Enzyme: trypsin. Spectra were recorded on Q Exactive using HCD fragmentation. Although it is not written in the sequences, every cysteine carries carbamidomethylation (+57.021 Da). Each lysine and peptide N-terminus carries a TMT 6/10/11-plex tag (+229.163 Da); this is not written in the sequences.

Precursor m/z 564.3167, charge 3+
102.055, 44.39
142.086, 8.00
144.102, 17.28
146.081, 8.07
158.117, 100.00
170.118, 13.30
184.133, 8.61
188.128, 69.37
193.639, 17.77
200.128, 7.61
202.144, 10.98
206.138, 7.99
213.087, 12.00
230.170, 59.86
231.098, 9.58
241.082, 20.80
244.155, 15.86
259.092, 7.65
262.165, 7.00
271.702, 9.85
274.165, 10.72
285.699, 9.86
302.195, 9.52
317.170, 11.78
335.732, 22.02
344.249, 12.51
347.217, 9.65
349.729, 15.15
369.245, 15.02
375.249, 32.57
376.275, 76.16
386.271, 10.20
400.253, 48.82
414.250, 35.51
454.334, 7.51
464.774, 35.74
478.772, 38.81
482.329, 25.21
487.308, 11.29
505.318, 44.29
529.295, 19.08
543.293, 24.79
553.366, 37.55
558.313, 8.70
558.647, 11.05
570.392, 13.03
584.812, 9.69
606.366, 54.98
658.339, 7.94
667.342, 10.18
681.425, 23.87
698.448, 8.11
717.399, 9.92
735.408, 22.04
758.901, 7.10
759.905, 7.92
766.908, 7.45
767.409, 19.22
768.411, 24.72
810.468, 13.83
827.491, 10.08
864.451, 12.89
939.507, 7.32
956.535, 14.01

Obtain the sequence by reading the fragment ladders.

With a charge of 3+, the precursor at m/z 564.3167 amounts to 1689.928 Da as a neutral molecule.

y-ion ladder, read starting at the C-terminus, from H2O plus a proton (19.018):
y1 376.275: +357.257 = K(+229.16)
y2 505.318: +129.043 = E
y3 606.366: +101.048 = T
y4 735.408: +129.042 = E
y5 864.451: +129.043 = E
Subtract the last y ion from the whole peptide (MH+): 826.48 = a stretch that the mass alone does not identify

b ladder, read from the N-terminal end, beginning with a proton (1.007):
b1 386.271: +385.264 = R with the terminal +229.16
b3 570.392: +184.121 = a gap that may be A + L/I (this step gives no order)
b4 698.448: +128.056 = Q
b5 827.491: +129.043 = E
b6 956.535: +129.044 = E

So far the sequence reads R(184.121 Da)QEEETEK, with masses in place of the unread parts.

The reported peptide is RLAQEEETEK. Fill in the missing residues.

- LA: calculated 184.121, observed 184.121
Total: 1689.930 Da calculated, 1689.928 Da from the precursor.

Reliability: 0.99
Ion assignments:
ion	m/z
immonium E	102.055
b1++	193.639
int(ET-H2O)	213.087
whole tag	230.170
int(ET)	231.098
int(EE-H2O)	241.082
y2-H2O++	244.155
int(EE)	259.092
b3++	285.699
b4++	349.729
y1	376.275
b1	386.271
b5++	414.250
b6++	478.772
b2-NH3	482.329
y2-H2O	487.308
y2	505.318
b7++	543.293
b3-NH3	553.366
p-H2O+++	558.313
p-NH3+++	558.647
b3	570.392
b8-H2O++	584.812
y3	606.366
b9++	658.339
b4-NH3	681.425
b4	698.448
y4-H2O	717.399
y4	735.408
b5-NH3	810.468
b5	827.491
y5	864.451
b6-NH3	939.507
b6	956.535